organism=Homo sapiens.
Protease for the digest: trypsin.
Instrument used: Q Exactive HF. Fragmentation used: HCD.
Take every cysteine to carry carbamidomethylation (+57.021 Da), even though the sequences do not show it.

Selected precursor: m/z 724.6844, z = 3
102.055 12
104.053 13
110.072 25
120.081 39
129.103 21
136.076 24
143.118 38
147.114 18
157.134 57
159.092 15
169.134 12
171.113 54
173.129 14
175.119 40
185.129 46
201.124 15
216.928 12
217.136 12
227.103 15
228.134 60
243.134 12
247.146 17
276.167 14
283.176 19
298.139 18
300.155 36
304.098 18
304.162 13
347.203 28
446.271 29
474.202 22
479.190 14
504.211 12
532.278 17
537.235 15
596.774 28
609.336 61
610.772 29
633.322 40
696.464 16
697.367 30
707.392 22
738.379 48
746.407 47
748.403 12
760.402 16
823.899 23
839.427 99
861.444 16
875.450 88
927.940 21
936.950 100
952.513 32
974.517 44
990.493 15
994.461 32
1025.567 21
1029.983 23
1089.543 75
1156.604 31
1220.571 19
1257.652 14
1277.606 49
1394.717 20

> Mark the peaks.
175.119 [y1 +R]; 276.167 [y2 +T]; 347.203 [y3 +A]; 446.271 [y4 +V]; 609.336 [y5 +Y]; 738.379 [y6 +E]; 839.427 [y7 +T]; 952.513 [y8 +L]; 1156.604 [y10 +GF]; 1257.652 [y11 +T]; 1394.717 [y12 +H]; 823.899 [y14++ +HD]; 936.950 [y16++ +PE]; 994.461 [y17++ +D]; 1029.983 [y18++ +A]; 185.129 [b2 +IA]; 300.155 [b3 +D]; 537.235 [b10++]; 610.772 [b11++ +F]; 927.940 [y16-H2O++]; 157.134 [a2]; 143.118 [VA-CO internal]; 171.113 [VA internal]; 227.103 [PE internal]; 479.190 [DPEH internal]; 102.055 [imm(E)]; 110.072 [imm(H)]; 120.081 [imm(F)]; 136.076 [imm(Y)]

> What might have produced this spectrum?
IADPEHDHTGFLTEYVATR - near certain, 99%

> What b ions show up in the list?
b2, b3, b10 and b11.

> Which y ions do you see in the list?
y1, y2, y3, y4, y5, y6, y7, y8, y10, y11, y12, y14, y16, y17 and y18.

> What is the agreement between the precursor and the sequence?
+1.4 ppm, based on a calculated m/z of 724.6834.

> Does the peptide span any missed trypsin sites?
No site was missed.